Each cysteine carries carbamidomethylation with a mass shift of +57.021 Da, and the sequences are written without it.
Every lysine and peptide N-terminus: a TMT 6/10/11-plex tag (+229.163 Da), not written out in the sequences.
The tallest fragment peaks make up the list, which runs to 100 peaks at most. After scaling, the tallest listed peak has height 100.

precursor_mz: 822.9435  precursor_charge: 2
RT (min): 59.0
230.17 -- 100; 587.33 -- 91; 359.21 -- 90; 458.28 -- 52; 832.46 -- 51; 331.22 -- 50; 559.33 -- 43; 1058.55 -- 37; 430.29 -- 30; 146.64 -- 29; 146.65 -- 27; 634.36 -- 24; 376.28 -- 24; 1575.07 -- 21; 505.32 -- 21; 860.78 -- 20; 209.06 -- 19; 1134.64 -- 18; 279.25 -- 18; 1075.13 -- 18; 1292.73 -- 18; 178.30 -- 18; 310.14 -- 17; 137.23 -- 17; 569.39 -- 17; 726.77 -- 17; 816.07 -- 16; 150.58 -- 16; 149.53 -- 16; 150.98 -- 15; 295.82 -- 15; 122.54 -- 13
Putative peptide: EVEPEPTEEK
Reliability: 0.99
Share of listed intensity explained: 63%
Cleavages seen: 7 of 9
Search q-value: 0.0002
Organism: Mus musculus
Neutral mass: 1643.872 Da
Order taken from the database: P4-E5, P6-T7
Marked peaks: {"tag ion": 230.17, "a1": 331.22, "b1": 359.21, "y1": 376.28, "a2": 430.29, "b2": 458.28, "y2": 505.32, "a3": 559.33, "b3": 587.33, "y3": 634.36, "y5": 832.46, "y7": 1058.55}

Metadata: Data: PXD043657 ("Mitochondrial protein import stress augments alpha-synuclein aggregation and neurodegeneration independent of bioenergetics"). Source species: Mus musculus. Conditions of this sample: material: spinal cord, Triton X-100 insoluble fraction; extract: 0.5% Triton X-100 insoluble fraction. Proteins were digested with trypsin. Acquired on Orbitrap Fusion Lumos.